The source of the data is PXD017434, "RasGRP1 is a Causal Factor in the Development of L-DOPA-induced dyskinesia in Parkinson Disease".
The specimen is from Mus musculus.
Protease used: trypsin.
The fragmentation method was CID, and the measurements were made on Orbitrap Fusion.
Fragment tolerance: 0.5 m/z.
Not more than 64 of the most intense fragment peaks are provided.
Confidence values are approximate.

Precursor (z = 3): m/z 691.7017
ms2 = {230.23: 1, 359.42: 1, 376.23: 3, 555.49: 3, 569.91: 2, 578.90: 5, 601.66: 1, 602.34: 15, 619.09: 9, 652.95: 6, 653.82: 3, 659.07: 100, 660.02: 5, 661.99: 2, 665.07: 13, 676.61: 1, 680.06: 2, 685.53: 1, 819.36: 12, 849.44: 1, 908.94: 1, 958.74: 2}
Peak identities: y1 at 376.23; y6-98(2+) at 578.90; y3 at 602.34; y6-18(2+) at 619.09; b7(2+) at 652.95; precursor-98(3+) at 659.07; b5 at 819.36
Hits:
#1 (tmt)-EMTLDQK(tmt)S(ph)PEK(tmt) 0.99
Mods: a TMT 6/10/11-plex tag on the N-terminus, a TMT 6/10/11-plex tag on K7, phosphorylation on S8 and a TMT 6/10/11-plex tag on K11 | Chemical formula: C78[13C]12H153N17[15N]3O30PS | Calculated mass: 2072.0833 Da | Matched intensity: 79% | Cleavages seen: 4 of 10 | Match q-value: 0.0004 | Source protein: Microtubule-associated protein 1A (Map1a, Q9QYR6) | Observed mass: 2072.083 Da | Order not shown by the fragments: E1-D5, Q6-K7, P9-E10